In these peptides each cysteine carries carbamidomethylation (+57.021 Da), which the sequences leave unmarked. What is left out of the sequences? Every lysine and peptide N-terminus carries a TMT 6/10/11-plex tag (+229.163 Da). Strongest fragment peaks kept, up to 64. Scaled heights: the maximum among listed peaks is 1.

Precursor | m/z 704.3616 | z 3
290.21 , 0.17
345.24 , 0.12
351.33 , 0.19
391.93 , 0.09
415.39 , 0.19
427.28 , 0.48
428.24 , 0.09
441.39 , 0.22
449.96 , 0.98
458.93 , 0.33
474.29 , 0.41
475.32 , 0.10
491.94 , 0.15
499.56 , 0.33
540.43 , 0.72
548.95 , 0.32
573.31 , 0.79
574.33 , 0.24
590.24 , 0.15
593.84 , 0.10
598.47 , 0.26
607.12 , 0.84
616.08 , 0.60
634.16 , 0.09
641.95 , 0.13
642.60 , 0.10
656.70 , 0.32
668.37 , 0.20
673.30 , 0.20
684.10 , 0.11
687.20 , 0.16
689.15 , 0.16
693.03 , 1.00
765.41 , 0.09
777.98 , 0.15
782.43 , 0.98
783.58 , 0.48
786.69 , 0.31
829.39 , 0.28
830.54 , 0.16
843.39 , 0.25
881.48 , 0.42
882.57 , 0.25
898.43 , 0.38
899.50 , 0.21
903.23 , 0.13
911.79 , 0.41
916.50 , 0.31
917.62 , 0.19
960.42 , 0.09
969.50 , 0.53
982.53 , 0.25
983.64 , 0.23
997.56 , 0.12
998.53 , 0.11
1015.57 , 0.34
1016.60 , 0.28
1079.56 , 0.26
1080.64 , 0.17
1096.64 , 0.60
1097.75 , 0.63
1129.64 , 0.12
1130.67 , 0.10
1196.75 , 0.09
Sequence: DEVQQSVNTVNQLHDR [firm]
Formula: C84[13C]4H144N27[15N]O32 | Error: +1.1 ppm | Matched intensity: 58% | Bonds covered: 13 of 15 | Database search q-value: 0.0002 | Species: Paratrimastix pyriformis | Residues whose order the peaks leave open: D15-R16
Peak labels: 290.21 y2, 345.24 b1, 391.93 y6++, 427.28 y3, 428.24 y3 M+1, 441.39 y7++, 474.29 b2, 475.32 b2 M+1, 491.94 y8++, 540.43 y4, 548.95 y9++, 573.31 b3, 574.33 b3 M+1, 598.47 y10++, 616.08 b9++, 641.95 y11++, 668.37 y5, 765.41 y6-NH3, 782.43 y6, 783.58 y6 M+1, 786.69 b12++, 829.39 b5, 830.54 b5 M+1, 881.48 y7, 882.57 y7 M+1, 911.79 b14++, 916.50 b6, 917.62 b6 M+1, 982.53 y8, 997.56 b7-H2O, 1015.57 b7, 1016.60 b7 M+1, 1079.56 y9-NH3, 1080.64 y9-NH3 M+1, 1096.64 y9, 1129.64 b8, 1130.67 b8 M+1

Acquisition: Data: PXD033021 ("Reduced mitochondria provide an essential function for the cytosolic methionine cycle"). Sample species: Paratrimastix pyriformis. Conditions of this sample: material: cells; tmt channels: differential centrifugation subcellular fractions (LOPIT). Digestion: trypsin. Which instrument and fragmentation? Orbitrap Fusion and CID. Expect fragment mass errors of up to 0.5 m/z.